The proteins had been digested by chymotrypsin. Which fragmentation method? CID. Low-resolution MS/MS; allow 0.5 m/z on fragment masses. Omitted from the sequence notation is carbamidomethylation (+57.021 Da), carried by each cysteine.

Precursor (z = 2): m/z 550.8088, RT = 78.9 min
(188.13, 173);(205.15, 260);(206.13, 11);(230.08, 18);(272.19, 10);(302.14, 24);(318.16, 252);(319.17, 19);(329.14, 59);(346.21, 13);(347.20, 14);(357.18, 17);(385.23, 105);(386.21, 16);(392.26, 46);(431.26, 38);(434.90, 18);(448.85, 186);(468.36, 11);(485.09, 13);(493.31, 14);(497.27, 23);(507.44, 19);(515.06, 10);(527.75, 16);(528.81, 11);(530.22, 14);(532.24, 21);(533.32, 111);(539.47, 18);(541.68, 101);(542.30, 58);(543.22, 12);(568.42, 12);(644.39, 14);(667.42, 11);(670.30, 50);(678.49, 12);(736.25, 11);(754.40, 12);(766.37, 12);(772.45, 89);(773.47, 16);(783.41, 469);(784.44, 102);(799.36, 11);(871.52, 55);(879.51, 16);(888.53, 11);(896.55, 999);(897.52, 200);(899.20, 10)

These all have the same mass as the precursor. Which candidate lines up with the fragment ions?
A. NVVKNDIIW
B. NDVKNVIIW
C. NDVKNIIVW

Answer: B (NDVKNVIIW).

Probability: 99%
Annotation:
ion	m/z
y1+	205.15
y2+	318.16
y3+	431.26
y6+	772.45
y7+	871.52
b3+	329.14
b6+	670.30
b7+	783.41
b7++	392.26
b8+	896.55
b8++	448.85
precursor-H2O++	541.68
y6+ isotope	773.47
b7+ isotope	784.44
b8+ isotope	897.52